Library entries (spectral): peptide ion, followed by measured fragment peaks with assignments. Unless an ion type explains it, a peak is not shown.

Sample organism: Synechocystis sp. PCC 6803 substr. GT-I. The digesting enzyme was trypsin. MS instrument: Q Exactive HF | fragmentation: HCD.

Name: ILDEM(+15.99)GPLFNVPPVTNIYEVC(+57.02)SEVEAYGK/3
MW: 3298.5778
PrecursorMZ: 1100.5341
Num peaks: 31
293.114 89 int YE
294.181 250 int VPP
367.198 272 y3
395.229 165 int PPVT
438.235 252 y4
509.271 188 int PPVTN
567.276 225 y5
571.324 67 int PLFNV
622.356 427 int PPVTNI
666.346 147 y6
795.387 75 y7
882.422 272 y8
885.439 127 b8
1019.475 192 y18-NH3++
1027.991 989 y18++
1032.508 147 b9
1042.449 482 y9
1141.521 305 y10
1146.547 222 b10
1181.628 162 b11-CH4SO
1227.611 114 b11-H2O
1228.600 167 b11-NH3
1245.619 999 b11
1270.564 357 y11
1433.624 697 y12
1546.714 74 y13
1660.756 131 y14
1761.806 98 y15
1762.799 128 y15 isotope
1957.929 73 y17
2054.968 127 y18
Confidence in the match: confident, 99%

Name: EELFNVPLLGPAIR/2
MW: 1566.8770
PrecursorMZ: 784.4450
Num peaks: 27
120.081 116 imm. F
175.119 45 y1
183.149 23 int PL-CO
211.144 31 int PL
231.098 51 a2
233.165 18 int LF-CO
241.082 30 b2-H2O
259.093 161 b2
261.160 21 int LF
262.119 67 int FN
354.166 78 b3-H2O
361.187 18 int FNV
372.177 91 b3
375.203 62 int LFN
456.293 32 y4
501.235 23 b4-H2O
513.314 117 y5
626.398 46 y6
633.288 24 b5
714.347 51 b6-H2O
732.355 39 b6
739.482 24 y7
836.536 999 y8
935.606 95 y9
1049.647 199 y10
1196.715 114 y11
1309.800 29 y12
Confidence in the match: confident, 99%